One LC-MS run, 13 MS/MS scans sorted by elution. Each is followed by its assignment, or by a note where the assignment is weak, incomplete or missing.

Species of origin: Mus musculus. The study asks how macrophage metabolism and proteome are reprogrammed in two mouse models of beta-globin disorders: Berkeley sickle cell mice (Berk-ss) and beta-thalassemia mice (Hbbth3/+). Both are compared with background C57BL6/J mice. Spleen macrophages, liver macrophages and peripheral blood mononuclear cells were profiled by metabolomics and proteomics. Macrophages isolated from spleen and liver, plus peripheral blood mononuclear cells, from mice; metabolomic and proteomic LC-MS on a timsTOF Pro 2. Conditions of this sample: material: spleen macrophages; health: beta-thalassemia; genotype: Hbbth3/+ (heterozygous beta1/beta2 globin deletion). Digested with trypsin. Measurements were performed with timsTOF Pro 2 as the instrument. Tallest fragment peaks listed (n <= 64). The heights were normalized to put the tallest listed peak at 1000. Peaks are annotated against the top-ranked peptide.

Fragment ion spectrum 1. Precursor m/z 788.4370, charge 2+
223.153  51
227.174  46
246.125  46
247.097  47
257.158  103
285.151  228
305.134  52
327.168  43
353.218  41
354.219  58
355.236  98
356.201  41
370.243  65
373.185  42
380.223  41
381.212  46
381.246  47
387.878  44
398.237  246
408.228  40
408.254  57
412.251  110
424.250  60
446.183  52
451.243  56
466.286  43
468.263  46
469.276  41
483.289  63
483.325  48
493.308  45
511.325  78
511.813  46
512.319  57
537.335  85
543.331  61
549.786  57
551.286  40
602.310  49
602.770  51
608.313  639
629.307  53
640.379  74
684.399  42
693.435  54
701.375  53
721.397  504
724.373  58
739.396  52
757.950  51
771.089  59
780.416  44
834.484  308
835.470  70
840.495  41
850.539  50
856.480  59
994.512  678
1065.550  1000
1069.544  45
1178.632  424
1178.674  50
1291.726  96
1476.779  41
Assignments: 551.29 -> y4, 608.31 -> y5, 721.40 -> y6, 834.48 -> y7, 994.51 -> y8, 1065.55 -> y9, 1178.63 -> y10, 1291.73 -> y11, 1476.78 -> y13, 285.15 -> b3, 398.24 -> b4, 511.33 -> b5, 701.38 -> y12-H2O(2+), 380.22 -> b4-H2O, 381.21 -> b4-NH3, 493.31 -> b5-H2O, 724.37 -> b7-H2O, 257.16 -> a3, 370.24 -> a4, 483.33 -> a5, 227.17 -> internal-LL, 355.24 -> internal-QLL
Best hit: VGQLLAC[Carbamidomethyl]LIGTQFR
Confidence: very strong
Runners-up: -
Neutral mass: 1574.859 Da; Order not fixed by the main ion series: G2-Q3, T11-R14

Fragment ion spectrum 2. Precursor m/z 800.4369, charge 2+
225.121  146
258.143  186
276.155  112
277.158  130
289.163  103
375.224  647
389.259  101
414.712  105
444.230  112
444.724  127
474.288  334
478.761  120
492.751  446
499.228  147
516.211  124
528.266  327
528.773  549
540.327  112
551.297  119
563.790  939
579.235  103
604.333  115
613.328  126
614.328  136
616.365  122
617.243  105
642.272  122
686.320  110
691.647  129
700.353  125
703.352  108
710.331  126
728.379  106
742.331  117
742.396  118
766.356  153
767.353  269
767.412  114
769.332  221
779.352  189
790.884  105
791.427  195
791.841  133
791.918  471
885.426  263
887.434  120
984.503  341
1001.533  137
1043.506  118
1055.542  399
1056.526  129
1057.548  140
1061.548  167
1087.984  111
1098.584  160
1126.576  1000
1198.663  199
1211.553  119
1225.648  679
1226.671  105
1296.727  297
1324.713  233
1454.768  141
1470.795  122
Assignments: 276.16 -> y2, 375.22 -> y3, 474.29 -> y4, 616.37 -> y6, 540.33 -> b5, 700.35 -> b6, 414.71 -> b8(2+), 885.43 -> b9, 984.50 -> b10, 492.75 -> b10(2+), 1055.54 -> b11, 528.27 -> b11(2+), 1126.58 -> b12, 563.79 -> b12(2+), 1225.65 -> b13, 613.33 -> b13(2+), 1324.71 -> b14, 258.14 -> y2-H2O, 1043.51 -> y11-NH3, 1098.58 -> a12, 1296.73 -> a14, 791.43 -> parent-H2O(2+), 791.92 -> parent-NH3(2+)
Best hit: RAAQLC[Carbamidomethyl]GAGVAAVVEK
Confidence: very strong
Runners-up: -
Neutral mass: 1598.859 Da; Order not fixed by the main ion series: R1-L5, G7-A8, E15-K16

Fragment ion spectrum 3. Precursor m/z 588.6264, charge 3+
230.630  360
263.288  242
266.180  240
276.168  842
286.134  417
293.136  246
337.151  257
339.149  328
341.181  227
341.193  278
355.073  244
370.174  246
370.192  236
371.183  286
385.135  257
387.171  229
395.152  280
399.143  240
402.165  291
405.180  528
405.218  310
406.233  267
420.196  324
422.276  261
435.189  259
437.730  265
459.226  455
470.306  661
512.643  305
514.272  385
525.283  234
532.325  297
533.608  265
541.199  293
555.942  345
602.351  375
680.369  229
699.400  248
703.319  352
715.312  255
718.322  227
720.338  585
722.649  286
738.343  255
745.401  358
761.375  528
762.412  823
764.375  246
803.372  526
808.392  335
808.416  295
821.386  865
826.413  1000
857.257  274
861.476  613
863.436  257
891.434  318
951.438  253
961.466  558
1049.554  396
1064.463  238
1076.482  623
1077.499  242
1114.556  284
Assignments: 422.28 -> y3, 826.41 -> y6, 405.18 -> b3, 738.34 -> b6, 420.20 -> b7(2+), 532.33 -> y4-H2O, 762.41 -> y6-CH4SO, 808.39 -> y6-H2O, 861.48 -> y7-CH4SO, 341.18 -> b3-CH4SO, 387.17 -> b3-H2O, 720.34 -> b6-H2O, 821.39 -> b7-H2O
Best hit: M[Oxidation]KEFVSTVM[Oxidation]EQFKK
Confidence: strong
Runners-up: -
Neutral mass: 1762.857 Da; Order not fixed by the main ion series: M1-E3, F4-S6, M9-Q11, F12-K14

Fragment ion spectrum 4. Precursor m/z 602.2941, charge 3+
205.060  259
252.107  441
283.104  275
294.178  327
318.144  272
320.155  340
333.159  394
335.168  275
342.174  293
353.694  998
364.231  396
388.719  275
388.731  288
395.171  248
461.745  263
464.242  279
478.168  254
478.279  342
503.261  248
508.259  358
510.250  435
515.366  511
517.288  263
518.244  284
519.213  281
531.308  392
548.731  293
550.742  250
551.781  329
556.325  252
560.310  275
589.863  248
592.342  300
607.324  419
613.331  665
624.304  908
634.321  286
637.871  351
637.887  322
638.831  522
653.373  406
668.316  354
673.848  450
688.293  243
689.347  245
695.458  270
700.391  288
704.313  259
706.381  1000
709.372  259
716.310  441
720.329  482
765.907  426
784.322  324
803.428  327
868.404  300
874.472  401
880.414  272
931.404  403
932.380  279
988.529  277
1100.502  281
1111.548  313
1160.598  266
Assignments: 624.30 -> y6, 784.32 -> y7, 931.40 -> y8, 592.34 -> b5, 706.38 -> b6, 353.69 -> b6(2+), 803.43 -> b7, 874.47 -> b8, 720.33 -> y7-CH4SO, 689.35 -> b6-NH3, 364.23 -> internal-LLH
Best hit: VELLHNPAFC[Carbamidomethyl]SM[Oxidation]ATAK
Confidence: strong
Runners-up: -
Neutral mass: 1803.860 Da; Order not fixed by the main ion series: V1-H5, S11-K16

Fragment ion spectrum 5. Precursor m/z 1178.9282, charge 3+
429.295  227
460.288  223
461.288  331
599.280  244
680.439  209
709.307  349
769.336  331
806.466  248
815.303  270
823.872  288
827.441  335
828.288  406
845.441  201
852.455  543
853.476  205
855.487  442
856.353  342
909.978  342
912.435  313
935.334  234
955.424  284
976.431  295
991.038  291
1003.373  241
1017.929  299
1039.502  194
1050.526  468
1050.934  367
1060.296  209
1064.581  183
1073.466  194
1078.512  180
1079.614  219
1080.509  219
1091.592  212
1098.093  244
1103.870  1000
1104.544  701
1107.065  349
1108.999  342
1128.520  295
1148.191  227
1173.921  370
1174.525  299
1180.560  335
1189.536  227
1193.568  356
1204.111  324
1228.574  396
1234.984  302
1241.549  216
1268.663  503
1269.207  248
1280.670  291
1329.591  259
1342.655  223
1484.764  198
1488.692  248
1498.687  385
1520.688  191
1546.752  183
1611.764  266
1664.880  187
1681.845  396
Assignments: 460.29 -> y4, 852.46 -> y8, 1079.61 -> y10, 845.44 -> y15(2+), 1204.11 -> y21(2+), 599.28 -> b5, 1228.57 -> b20(2+)
Best hit: LLC[Carbamidomethyl]PDNTWKPVTEYKEC[Carbamidomethyl]HLAQVPSHAVVSR
Confidence: weak
Runners-up: -
Neutral mass: 3533.763 Da

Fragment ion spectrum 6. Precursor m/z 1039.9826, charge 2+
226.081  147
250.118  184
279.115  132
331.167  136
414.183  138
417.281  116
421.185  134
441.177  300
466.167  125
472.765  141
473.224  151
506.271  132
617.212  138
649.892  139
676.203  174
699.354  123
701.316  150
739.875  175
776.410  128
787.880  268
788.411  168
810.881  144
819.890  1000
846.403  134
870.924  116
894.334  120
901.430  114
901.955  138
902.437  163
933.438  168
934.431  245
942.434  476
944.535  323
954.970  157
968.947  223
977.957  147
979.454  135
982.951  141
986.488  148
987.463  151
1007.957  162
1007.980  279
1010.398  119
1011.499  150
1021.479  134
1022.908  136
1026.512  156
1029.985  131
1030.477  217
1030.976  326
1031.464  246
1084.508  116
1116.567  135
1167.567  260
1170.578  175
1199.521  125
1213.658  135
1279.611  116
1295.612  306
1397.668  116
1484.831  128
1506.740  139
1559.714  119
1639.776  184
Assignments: 1167.57 -> y10, 1295.61 -> y11, 819.89 -> y14(2+), 901.43 -> y15(2+), 982.95 -> y16(2+), 441.18 -> b3, 810.88 -> y14-H2O(2+), 1199.52 -> b10-H2O, 250.12 -> a2, 1007.98 -> parent-CH4SO(2+), 1030.98 -> parent-H2O(2+), 1031.46 -> parent-NH3(2+)
Best hit: NYYPM[Oxidation]VQSAFIEDDKSR
Confidence: strong
Runners-up: -
Neutral mass: 2077.951 Da; Order not fixed by the main ion series: P4-V6, S8-R17

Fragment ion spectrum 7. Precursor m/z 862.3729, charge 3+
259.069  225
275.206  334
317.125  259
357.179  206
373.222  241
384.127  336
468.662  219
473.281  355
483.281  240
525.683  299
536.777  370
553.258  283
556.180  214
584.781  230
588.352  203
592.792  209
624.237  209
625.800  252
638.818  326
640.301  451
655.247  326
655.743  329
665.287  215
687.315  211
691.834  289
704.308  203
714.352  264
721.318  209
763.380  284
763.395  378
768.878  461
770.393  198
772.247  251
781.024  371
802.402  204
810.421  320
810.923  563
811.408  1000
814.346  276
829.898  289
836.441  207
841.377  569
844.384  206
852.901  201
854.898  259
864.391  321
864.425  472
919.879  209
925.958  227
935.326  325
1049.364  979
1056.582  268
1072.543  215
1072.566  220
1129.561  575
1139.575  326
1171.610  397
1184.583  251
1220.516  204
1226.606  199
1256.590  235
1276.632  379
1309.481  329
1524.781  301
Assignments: 275.21 -> y2, 1072.54 -> y10, 536.78 -> y10(2+), 1129.56 -> y11, 1276.63 -> y12, 638.82 -> y12(2+), 768.88 -> y14(2+), 384.13 -> b3, 556.18 -> b5, 772.25 -> b7, 935.33 -> b8, 1049.36 -> b9, 1309.48 -> b11, 655.25 -> b11(2+), 919.88 -> b16(2+), 655.74 -> b11(2+) 13C
Best hit: DMHGDSEYNIM[Oxidation]FGPDIC[Carbamidomethyl]GPGTKK
Confidence: strong
Runners-up: -
Neutral mass: 2584.097 Da; Order not fixed by the main ion series: D1-H3, G4-D5, S6-E7, I10-M11, P14-I16, C17-T21

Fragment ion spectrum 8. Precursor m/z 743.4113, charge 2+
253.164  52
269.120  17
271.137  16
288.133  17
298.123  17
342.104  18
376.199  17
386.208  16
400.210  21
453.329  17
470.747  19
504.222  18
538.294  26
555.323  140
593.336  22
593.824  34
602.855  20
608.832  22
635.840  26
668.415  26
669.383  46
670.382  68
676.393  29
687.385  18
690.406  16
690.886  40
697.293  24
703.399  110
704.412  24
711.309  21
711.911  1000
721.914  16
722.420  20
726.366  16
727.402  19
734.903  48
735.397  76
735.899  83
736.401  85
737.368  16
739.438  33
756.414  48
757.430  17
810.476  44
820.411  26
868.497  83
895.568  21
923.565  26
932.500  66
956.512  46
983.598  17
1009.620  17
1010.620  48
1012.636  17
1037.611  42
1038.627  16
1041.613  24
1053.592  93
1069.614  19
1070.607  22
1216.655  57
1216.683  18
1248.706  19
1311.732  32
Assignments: 756.41 -> y6, 1053.59 -> y9, 1216.66 -> y10, 608.83 -> y10(2+), 956.51 -> b8, 1069.61 -> b9, 1311.73 -> b11, 253.16 -> b2-NH3, 1041.61 -> a9, 734.90 -> parent-NH3(2+)
Best hit: LRYPVTPELLER
Confidence: strong
Runners-up: -
Neutral mass: 1484.808 Da; Order not fixed by the main ion series: L1-R2, P4-T6, P7-E8, L10-E11
Looks chimeric with: RIGLDLAALNM[Oxidation]QR/2 at m/z 743.91, with 555.32 -> b5, 810.48 -> b8, 923.57 -> b9, 932.50 -> y8, 1037.61 -> b10

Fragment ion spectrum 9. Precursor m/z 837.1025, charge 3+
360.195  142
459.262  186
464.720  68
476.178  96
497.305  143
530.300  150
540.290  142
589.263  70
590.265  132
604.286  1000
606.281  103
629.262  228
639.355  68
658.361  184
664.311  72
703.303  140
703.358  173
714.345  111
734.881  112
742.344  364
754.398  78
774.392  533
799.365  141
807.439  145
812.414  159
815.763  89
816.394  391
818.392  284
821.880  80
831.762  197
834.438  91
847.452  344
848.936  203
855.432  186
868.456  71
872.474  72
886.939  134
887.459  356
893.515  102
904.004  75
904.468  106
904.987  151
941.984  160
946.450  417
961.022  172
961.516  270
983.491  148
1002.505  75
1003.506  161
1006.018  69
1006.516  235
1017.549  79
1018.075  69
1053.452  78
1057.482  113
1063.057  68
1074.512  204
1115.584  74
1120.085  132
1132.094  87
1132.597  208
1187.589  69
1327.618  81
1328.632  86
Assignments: 604.29 -> y5, 703.36 -> y6, 774.39 -> y7, 887.46 -> y8, 1002.51 -> y9, 1115.58 -> y10, 734.88 -> y13(2+), 847.45 -> y15(2+), 904.00 -> y16(2+), 961.02 -> y17(2+), 1017.55 -> y18(2+), 1132.09 -> y20(2+), 476.18 -> b4, 589.26 -> b5, 703.30 -> b6, 816.39 -> b7, 754.40 -> b13(2+), 868.46 -> b15(2+), 540.29 -> y5-CH4SO, 639.36 -> y6-CH4SO, 799.37 -> b7-NH3, 815.76 -> parent-CH4SO(3+), 961.52 -> y17(2+) 13C, 1132.60 -> y20(2+) 13C
Best hit: VM[Oxidation]DNLNLPKPQQIDIAVPANM[Oxidation]R
Confidence: very strong
Runners-up: -
Neutral mass: 2508.286 Da; Order not fixed by the main ion series: V1-M2, D3-N4, P8-K9, P10-Q12, P18-R22

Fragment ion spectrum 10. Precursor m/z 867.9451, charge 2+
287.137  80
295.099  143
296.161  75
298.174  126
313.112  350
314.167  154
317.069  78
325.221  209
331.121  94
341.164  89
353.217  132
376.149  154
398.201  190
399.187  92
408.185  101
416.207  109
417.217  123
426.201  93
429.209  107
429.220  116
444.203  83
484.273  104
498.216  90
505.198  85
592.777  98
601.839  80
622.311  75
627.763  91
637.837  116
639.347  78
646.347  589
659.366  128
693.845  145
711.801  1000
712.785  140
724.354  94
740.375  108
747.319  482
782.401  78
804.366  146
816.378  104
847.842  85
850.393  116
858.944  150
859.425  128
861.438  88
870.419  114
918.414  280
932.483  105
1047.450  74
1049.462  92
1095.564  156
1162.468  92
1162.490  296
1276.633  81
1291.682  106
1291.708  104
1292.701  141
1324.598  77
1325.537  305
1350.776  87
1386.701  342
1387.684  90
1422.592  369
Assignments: 429.22 -> b3, 816.38 -> b6, 858.94 -> parent-H2O(2+), 859.43 -> parent-NH3(2+)
Best hit: KNWC[Carbamidomethyl]NLITETAGSLK
Confidence: weak
Runners-up: EGGSIPVTLTFQEATGK - very weak
Different peptides fit this precursor.
Neutral mass: 1733.876 Da

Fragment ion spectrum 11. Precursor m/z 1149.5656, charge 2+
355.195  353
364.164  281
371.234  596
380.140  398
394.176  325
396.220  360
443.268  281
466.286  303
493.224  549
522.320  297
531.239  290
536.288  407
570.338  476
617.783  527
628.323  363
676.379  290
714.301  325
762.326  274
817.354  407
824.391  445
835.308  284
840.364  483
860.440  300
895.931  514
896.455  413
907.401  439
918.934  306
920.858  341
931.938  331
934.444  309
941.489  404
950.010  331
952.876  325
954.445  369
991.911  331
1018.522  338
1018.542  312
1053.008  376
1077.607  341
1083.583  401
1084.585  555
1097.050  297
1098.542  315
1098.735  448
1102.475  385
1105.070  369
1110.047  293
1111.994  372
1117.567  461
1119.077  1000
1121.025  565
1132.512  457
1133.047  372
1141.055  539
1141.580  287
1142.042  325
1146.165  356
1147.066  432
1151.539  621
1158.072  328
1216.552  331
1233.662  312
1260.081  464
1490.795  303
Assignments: 371.23 -> y3, 570.34 -> y5, 1083.58 -> y10, 950.01 -> y17(2+), 1018.54 -> y18(2+), 840.36 -> b7, 1102.48 -> b9, 941.49 -> y17-NH3(2+), 1117.57 -> parent-CH4SO(2+), 1141.06 -> parent-NH3(2+)
Best hit: DM[Oxidation]HQALQDFLSAQQVQAPVR
Confidence: moderate
Runners-up: EGRGMPPPLRGGPGGPGGPGGPMGR - very weak
Different peptides fit this precursor.
Neutral mass: 2297.117 Da

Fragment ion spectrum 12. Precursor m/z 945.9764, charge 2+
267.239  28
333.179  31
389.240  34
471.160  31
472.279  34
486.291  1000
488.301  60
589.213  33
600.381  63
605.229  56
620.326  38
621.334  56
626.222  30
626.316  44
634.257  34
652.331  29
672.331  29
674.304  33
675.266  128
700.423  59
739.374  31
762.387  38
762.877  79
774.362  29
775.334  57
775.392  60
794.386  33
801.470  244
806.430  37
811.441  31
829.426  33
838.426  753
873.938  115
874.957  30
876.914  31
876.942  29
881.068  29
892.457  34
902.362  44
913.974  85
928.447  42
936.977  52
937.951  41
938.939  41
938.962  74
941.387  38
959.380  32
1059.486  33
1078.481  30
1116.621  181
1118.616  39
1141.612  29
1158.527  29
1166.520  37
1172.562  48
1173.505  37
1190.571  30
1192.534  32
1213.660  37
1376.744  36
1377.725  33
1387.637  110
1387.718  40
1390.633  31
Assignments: 389.24 -> y3, 486.29 -> y4, 700.42 -> y6, 801.47 -> y7, 1116.62 -> y10, 1376.74 -> y12, 838.43 -> y15(2+), 873.94 -> y16(2+), 775.33 -> b8, 806.43 -> y15-CH4SO(2+), 829.43 -> y15-H2O(2+), 959.38 -> b10-H2O, 1173.51 -> b12-H2O, 1387.64 -> b14-H2O, 913.97 -> parent-CH4SO(2+), 936.98 -> parent-H2O(2+), 675.27 -> internal-PSDM[Oxidation]LD
Best hit: GSAPSDM[Oxidation]LDSLTTIPELK
Confidence: strong
Runners-up: -
Neutral mass: 1889.938 Da; Order not fixed by the main ion series: G1-S2, P4-D6, M7-L8, D9-L11, T13-I14, E16-K18

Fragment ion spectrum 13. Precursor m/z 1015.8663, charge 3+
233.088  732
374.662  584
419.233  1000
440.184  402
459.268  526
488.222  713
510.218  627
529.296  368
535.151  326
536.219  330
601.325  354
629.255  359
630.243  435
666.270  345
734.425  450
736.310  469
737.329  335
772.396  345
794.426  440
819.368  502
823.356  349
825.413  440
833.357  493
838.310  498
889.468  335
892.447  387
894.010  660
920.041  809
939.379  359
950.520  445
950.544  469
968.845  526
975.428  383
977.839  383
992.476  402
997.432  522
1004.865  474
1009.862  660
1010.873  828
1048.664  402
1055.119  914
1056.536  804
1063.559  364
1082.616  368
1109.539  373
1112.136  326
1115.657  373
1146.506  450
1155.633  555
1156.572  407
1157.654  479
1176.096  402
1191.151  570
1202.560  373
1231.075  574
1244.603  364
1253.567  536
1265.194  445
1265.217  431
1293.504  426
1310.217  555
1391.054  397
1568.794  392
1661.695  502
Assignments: 1112.14 -> y20(2+), 1155.63 -> y21(2+), 1191.15 -> y22(2+), 736.31 -> b7, 823.36 -> b8, 1009.86 -> parent-H2O(3+)
Best hit: EATESFASDPILYRPVAVALDTKGPEIR
Confidence: weak
Runners-up: -
Neutral mass: 3044.577 Da